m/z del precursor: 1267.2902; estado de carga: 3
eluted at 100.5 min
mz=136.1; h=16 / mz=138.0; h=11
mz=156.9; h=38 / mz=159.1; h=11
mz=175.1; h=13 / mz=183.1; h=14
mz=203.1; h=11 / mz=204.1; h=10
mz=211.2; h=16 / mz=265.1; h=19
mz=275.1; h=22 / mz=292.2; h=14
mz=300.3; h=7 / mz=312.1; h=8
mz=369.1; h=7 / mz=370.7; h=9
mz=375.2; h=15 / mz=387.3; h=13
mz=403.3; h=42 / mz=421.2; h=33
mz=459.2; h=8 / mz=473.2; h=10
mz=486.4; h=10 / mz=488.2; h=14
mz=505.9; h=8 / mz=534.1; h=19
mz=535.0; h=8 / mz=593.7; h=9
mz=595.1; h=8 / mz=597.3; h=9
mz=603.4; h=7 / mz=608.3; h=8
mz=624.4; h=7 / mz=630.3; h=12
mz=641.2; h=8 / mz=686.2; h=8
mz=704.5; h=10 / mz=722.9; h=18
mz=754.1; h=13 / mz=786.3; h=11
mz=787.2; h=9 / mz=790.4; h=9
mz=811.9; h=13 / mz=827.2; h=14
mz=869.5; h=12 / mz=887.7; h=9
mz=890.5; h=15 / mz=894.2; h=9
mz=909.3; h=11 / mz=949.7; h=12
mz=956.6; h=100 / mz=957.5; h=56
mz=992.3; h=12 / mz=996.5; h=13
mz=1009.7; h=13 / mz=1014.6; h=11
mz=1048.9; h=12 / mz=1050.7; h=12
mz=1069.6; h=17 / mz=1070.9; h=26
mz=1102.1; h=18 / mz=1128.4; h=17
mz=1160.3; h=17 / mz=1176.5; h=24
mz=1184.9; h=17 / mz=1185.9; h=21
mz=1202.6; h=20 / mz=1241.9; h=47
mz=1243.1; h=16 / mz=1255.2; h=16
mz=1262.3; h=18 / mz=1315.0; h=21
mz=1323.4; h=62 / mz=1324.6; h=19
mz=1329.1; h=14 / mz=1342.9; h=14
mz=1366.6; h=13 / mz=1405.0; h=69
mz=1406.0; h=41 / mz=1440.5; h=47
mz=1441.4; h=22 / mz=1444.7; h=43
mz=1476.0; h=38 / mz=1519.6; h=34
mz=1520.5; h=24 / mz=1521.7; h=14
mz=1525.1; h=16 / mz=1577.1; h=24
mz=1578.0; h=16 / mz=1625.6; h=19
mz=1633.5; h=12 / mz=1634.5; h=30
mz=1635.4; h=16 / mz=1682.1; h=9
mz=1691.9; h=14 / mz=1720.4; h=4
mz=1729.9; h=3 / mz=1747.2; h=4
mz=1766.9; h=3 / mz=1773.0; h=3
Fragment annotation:
175.1	y1+ +R
387.3	y3+ +VL
630.3	y5+ +QD
1069.6	y9+
1128.4	y19++
1241.9	y21++ +LN
1323.4	y22++ +Y
1405.0	y23++ +Y
1440.5	y24++ +A
1476.0	y25++ +A
1519.6	y26++ +S
421.2	b3+ +EYQ
534.1	b4+ +L
992.3	b9+
1366.6	b23++
156.9	y1-H2O+
369.1	y3-H2O+
275.1	b2-H2O+
403.3	b3-H2O+
265.1	a2+
956.6	y8+ or y16++
1577.1	y27++ or b27-H2O++
136.1	imm(Y)
535.0	b4+ iso1
Top hit: EYQLNDSAAYYLNDLDRIAQPNYIPTQQDVLR, probability 0.99
Modified residues: none; Theoretical neutral mass: 3798.8489 Da; Share of listed intensity explained: 40%; Protein: Guanine nucleotide-binding protein G(i) subunit alpha-1 (Gnai1, B2RSH2); Protein positions: 145-176; Species: Mus musculus; Precursor neutral mass: 3798.849 Da; Order not fixed by the main ion series: E1-Q3, N5-D6, L12-N13, D14-Y23, I24-Q27, Q28-D29, V30-L31

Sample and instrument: The origin of the sample is Mus musculus. Conditions of this sample: strain: Swiss; material: brain synaptic membrane fraction; time: postnatal day 15. Proteolytic enzyme: trypsin. Mass spectrometer: Orbitrap Fusion. Fragmentation method: HCD. Fragment m/z values are accurate only to about 0.5.